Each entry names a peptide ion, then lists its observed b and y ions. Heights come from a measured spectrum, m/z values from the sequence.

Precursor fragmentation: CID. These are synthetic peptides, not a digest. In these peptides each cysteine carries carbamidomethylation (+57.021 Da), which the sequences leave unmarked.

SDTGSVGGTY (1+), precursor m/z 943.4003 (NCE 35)
(304.114 11) (b3),
(340.150 22) (y3),
(361.135 44) (b4),
(397.172 33) (y4),
(448.167 33) (b5),
(496.240 244) (y5),
(547.236 477) (b6),
(583.272 55) (y6),
(604.257 189) (b7),
(640.294 78) (y7),
(661.279 166) (b8),
(741.341 255) (y8),
(762.326 999) (b9)

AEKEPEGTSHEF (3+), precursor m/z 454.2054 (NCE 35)
(166.086 480) (y1),
(201.087 330) (b2),
(229.616 20) (b4 2+),
(260.114 20) (y4 2+),
(278.142 50) (b5 2+),
(295.129 70) (y2),
(310.637 130) (y5 2+),
(329.182 410) (b3),
(339.148 230) (y6 2+),
(342.664 350) (b6 2+),
(371.174 579) (b7 2+),
(403.669 40) (y7 2+),
(421.698 420) (b8 2+),
(432.188 440) (y3),
(458.225 30) (b4),
(465.214 20) (b9 2+),
(516.717 40) (y9 2+),
(519.220 170) (y4),
(533.744 130) (b10 2+),
(555.277 50) (b5),
(580.765 999) (y10 2+),
(598.265 320) (b11 2+),
(620.267 100) (y5),
(645.286 100) (y11 2+),
(677.289 370) (y6),
(684.320 130) (b6),
(741.341 340) (b7)

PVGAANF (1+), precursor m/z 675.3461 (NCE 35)
(197.128 38) (b2),
(254.150 269) (b3),
(280.129 115) (y2),
(325.187 615) (b4),
(351.166 166) (y3),
(396.224 999) (b5),
(422.203 154) (y4),
(479.225 359) (y5),
(510.267 973) (b6),
(578.293 141) (y6)

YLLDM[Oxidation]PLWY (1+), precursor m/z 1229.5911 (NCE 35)
(368.160 40) (y2),
(505.266 20) (b4),
(578.297 360) (y4),
(652.301 120) (b5),
(725.333 100) (y5),
(749.354 50) (b6),
(840.360 40) (y6),
(862.438 280) (b7),
(953.444 50) (y7),
(1048.517 999) (b8),
(1066.528 20) (y8)

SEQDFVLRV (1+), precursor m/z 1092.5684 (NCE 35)
(387.271 20) (y3),
(460.167 30) (b4),
(486.340 20) (y4),
(607.236 50) (b5),
(633.408 999) (y5),
(706.304 50) (b6),
(748.435 50) (y6),
(819.388 30) (b7),
(876.494 500) (y7),
(975.489 250) (b8)